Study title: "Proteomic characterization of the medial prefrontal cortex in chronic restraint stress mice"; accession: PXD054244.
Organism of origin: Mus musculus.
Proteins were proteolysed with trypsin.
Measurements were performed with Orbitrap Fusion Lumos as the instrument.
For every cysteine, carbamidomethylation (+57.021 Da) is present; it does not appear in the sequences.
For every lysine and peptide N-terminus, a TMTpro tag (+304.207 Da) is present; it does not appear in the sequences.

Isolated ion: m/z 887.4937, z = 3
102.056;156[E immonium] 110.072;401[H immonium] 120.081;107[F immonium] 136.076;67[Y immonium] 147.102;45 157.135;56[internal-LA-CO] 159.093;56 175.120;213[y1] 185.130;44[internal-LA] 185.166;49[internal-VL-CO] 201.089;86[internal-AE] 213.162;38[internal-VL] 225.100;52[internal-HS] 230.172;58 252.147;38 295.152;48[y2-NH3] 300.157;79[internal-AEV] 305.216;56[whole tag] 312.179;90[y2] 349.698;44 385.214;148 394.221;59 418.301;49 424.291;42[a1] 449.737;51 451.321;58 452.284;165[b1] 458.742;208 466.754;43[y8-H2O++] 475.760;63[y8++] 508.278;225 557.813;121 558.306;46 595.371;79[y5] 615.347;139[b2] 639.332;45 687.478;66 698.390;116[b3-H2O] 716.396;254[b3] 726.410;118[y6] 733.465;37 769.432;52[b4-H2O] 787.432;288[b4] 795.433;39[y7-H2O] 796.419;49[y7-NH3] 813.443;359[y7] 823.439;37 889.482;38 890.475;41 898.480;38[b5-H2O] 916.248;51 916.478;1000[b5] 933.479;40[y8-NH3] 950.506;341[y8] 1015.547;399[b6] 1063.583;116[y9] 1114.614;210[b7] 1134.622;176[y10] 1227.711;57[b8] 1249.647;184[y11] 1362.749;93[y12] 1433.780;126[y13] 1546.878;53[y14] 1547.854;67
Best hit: FYTAEVVLALDAIHSMGLIHR
Reliability: 99%
Theoretical neutral mass: 2659.4481 Da | Precursor error: +4.2 ppm | Explained intensity: 80% | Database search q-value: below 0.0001 | Protein: Rho-associated protein kinase 2 (Rock2, P70336) | Position in protein: 193-213 | Species: Mus musculus | Measured neutral mass: 2659.459 Da